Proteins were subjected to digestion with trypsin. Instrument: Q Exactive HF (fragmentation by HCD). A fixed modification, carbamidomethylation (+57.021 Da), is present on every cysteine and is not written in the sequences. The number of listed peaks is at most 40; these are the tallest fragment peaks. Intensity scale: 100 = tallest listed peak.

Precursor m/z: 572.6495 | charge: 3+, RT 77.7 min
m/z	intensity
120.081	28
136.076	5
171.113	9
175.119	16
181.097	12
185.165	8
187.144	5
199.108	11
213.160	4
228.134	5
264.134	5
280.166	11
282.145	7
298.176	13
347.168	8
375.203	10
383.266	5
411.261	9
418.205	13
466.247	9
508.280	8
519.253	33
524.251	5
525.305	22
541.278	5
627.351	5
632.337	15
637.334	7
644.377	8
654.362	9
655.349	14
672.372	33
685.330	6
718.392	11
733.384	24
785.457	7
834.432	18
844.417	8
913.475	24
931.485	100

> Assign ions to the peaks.
175.119  y(1)+ +R
347.168  y(3)+ +GD
418.205  y(4)+ +A
519.253  y(5)+ +T
632.337  y(6)+ +L
733.384  y(7)+ +T
834.432  y(8)+ +T
931.485  y(9)+ +P
466.247  y(9)++
199.108  b(2)+ +PT
298.176  b(3)+ +V
411.261  b(4)+ +I
525.305  b(5)+ +N
672.372  b(6)+ +F
785.457  b(7)+ +I
913.475  y(9)-H2O+
181.097  b(2)-H2O+
280.166  b(3)-H2O+
508.280  b(5)-NH3+
654.362  b(6)-H2O+
655.349  b(6)-NH3+
171.113  a(2)+
383.266  a(4)+
644.377  a(6)+
185.165  int VI-CO
213.160  int VI
228.134  int IN
375.203  int INF
120.081  immonium F

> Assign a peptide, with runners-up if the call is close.
PTVINFIPTTLTAGDR (prob. 99%)

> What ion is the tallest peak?
Peak m/z 931.485 -> y(9)+: the last 9 residues (PTTLTAGDR), charge 1+.